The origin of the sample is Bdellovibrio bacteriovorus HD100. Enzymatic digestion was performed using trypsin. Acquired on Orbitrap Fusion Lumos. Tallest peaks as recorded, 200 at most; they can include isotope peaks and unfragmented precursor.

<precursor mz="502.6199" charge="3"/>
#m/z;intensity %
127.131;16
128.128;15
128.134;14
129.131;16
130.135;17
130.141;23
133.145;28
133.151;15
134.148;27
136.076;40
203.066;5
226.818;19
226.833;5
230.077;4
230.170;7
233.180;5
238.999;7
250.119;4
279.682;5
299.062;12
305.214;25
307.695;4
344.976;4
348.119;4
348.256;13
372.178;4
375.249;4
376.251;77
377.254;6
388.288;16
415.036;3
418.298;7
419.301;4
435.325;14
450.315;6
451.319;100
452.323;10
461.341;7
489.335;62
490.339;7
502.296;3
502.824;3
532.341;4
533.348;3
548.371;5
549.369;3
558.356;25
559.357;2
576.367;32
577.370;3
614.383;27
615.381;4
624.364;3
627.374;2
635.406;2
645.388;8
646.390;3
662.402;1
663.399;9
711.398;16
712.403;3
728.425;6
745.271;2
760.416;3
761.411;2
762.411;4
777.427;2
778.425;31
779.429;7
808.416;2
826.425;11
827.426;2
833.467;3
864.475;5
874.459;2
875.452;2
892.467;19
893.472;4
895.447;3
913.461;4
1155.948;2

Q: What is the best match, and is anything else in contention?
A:
  [+304.2071]-ALSSDNYK[+304.2071]: 0.99

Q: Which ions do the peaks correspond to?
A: 451.319 = y1, 376.251 = b1, 489.335 = b2, 136.076 = immonium Y, 576.367 = b3, 778.425 = b5, 133.145 = reporter ion, 134.148 = reporter ion, 614.383 = y2, 305.214 = cleaved tag, 558.356 = b3-H2O, 130.141 = reporter ion, 892.467 = b6, 130.135 = reporter ion, 129.131 = reporter ion, 127.131 = reporter ion, 711.398 = y3-NH3, 128.128 = reporter ion, 133.151 = reporter ion, 128.134 = reporter ion, 348.256 = a1, 826.425 = y4-NH3, 452.323 = y1 13C, 663.399 = b4, 645.388 = b4-H2O, 461.341 = a2, 779.429 = b5 13C, 490.339 = b2 13C, 377.254 = b1 13C, 728.425 = y3, 548.371 = a3, 203.066 = internal-SD, 864.475 = a6, 615.381 = y2 13C, 307.695 = y2 2+, 893.472 = b6 13C, 913.461 = y5-NH3, 230.077 = internal-DN, 760.416 = b5-H2O, 646.390 = b4-H2O 13C, 712.403 = y3-NH3 13C, 577.370 = b3 13C, 874.459 = b6-H2O, 559.357 = b3-H2O 13C, 635.406 = a4, 827.426 = y4-NH3 13C